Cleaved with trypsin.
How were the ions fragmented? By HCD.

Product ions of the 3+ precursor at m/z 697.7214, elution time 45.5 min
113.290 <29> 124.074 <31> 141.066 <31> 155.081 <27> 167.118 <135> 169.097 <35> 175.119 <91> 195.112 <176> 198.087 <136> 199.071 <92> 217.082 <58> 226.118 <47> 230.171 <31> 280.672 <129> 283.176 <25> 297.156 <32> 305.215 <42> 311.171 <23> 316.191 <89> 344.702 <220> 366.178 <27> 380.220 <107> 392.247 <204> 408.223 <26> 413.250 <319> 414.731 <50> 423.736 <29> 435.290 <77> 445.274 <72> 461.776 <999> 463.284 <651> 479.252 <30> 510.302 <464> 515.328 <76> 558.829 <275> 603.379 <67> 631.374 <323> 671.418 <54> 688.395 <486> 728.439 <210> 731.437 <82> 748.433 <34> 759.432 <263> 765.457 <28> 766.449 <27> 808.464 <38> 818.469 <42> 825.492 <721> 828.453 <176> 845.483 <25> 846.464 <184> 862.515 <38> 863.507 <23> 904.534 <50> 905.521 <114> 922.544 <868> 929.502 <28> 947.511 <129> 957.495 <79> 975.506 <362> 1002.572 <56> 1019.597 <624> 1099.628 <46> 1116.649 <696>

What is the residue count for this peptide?
The peptide has 20 residues.

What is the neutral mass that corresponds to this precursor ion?
The value is 2090.142 Da, the product of (m/z − 1.00728) and 3.

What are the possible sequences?
#1 [TMTpro]-SAPAGASEPPPPGGVGLGIR, probability 0.99

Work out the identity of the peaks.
{"461.78": "y10(2+)", "922.54": "y10", "825.49": "y9", "1116.65": "y12", "463.28": "b2", "1019.60": "y11", "688.40": "b5", "510.30": "y11(2+)", "975.51": "b8", "631.37": "b4", "413.25": "y9(2+)", "558.83": "y12(2+)", "759.43": "b6", "728.44": "y8", "392.25": "b1", "846.46": "b7", "828.45": "b7-H2O", "195.11": "int PP", "167.12": "int PP-CO", "947.51": "a8", "905.52": "y10-NH3", "199.07": "int SE-H2O", "175.12": "y1", "731.44": "a6", "957.50": "b8-H2O", "435.29": "a2", "515.33": "y5", "445.27": "b2-H2O", "603.38": "a4", "217.08": "int SE", "1002.57": "y11-NH3", "671.42": "y7", "226.12": "int PAG", "1099.63": "y12-NH3", "305.22": "tag ion", "818.47": "a7", "808.46": "y9-NH3", "169.10": "int AP", "297.16": "int APAG", "155.08": "int PG", "408.22": "int PPGGV", "311.17": "int PGGV"}